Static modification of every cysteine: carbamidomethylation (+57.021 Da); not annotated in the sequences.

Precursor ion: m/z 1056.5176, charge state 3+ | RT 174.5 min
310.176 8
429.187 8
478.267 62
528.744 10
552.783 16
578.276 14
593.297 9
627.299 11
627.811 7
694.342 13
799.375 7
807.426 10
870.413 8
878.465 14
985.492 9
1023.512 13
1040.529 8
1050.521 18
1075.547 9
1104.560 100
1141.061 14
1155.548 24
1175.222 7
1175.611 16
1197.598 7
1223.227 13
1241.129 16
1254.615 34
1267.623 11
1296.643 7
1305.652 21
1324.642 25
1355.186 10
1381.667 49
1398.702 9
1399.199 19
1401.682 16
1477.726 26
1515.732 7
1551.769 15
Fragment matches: {"1104.56": "y10", "478.27": "y4", "1381.67": "y13", "1254.62": "b13", "1477.73": "y14-17", "1324.64": "y12", "1155.55": "b12", "1050.52": "prec-18^3", "552.78": "y10^2", "1401.68": "b14", "1551.77": "y15", "578.28": "b12^2", "1141.06": "y22-17^2", "878.47": "y8", "694.34": "y6", "627.30": "int. PEALTD", "1267.62": "y11", "528.74": "b11^2", "807.43": "y7", "593.30": "y5", "870.41": "b9", "429.19": "b4", "310.18": "y2", "799.38": "b8", "627.81": "b13^2", "1515.73": "b15"}
Possible identities:
- SFGHPSSVAGEVVFNTGLGGYPEALTDPAYK	0.99
Elemental formula: C144H211N35O46
Theoretical neutral mass: 3166.5247 Da
Precursor mass error: +2.0 ppm
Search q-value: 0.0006
Source protein: Carbamoyl-phosphate synthase [ammonia], mitochondrial (Cps1, Q8C196)
Species: Mus musculus
Measured neutral mass: 3166.531 Da
Peptide ends: one end was not made by the enzyme
Stretches of unproven order: S1-H4, P5-V8, G10-E11, G17-L18, P22-E23, P28-A29, Y30-K31

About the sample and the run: Organism(s): Mus musculus. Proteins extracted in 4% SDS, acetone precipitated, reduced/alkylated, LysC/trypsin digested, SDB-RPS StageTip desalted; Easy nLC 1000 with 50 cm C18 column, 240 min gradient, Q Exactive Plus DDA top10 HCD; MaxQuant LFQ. Sample conditions: material: primary hepatocytes; genotype: liver-specific Cluh knockout. Protease used: trypsin. Fragmentation type: HCD.